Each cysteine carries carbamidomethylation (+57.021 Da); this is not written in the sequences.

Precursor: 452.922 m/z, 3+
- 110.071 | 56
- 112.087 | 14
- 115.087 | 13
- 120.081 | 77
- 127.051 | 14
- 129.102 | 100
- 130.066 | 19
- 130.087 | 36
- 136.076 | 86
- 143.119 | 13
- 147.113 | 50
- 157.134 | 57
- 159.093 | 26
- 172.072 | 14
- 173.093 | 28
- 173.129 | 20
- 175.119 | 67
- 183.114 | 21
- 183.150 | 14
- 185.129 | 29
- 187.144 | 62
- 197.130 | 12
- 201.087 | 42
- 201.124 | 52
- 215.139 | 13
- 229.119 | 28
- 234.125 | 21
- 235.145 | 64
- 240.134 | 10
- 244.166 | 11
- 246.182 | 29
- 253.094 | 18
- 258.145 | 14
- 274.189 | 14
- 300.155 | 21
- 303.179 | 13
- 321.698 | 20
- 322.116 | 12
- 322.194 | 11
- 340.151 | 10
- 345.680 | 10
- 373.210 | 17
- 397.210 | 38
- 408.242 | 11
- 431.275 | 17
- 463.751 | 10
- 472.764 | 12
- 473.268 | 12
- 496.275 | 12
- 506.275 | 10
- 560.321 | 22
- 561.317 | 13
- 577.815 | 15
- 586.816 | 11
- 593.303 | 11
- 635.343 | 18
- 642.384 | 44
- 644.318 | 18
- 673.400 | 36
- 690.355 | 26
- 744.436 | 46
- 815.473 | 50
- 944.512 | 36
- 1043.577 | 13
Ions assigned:
- y1, 175.119
- y2, 303.179
- y3, 431.275
- y4, 560.321
- y5, 673.400
- y6, 744.436
- y7, 815.473
- y7(2+), 408.242
- y8, 944.512
- y8(2+), 472.764
- y9, 1043.577
- y10(2+), 586.816
- b2, 185.129
- y8-H2O(2+), 463.751
- y10-H2O(2+), 577.815
- a2, 157.134
- internal AEV, 300.155
- Imm-R-NH3, 112.087
- y8(2+) M+1, 473.268
Sequence: LAEVEAALEKQR
Match probability: 0.99
Elemental formula: C58H101N17O20 | Calculated mass: 1355.7409 Da | Bond coverage: 10 of 11 | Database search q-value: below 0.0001 | Protein: Plectin (PLEC, Q15149) | Protein positions: 1499-1510 | Order not fixed by the main ion series: L1-A2

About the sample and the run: The sample was taken from Homo sapiens. Cells grown 72 h, crosslinked with DTBP, lysed in RIPA, cell bodies washed off, adhesion complexes scraped, acetone-precipitated, in-gel trypsin digested; nanoLC-MS/MS (UltiMate 3000, Q Exactive HF, 60 min gradient), Mascot/Scaffold spectral counting. Recorded for this sample: material: integrin adhesion complexes from keratinocytes; time: 72 h culture; extract: DTBP-crosslinked integrin adhesion complex isolation, in-gel trypsin digestion. Proteolytic enzyme: trypsin. Note that the instrument was Q Exactive HF.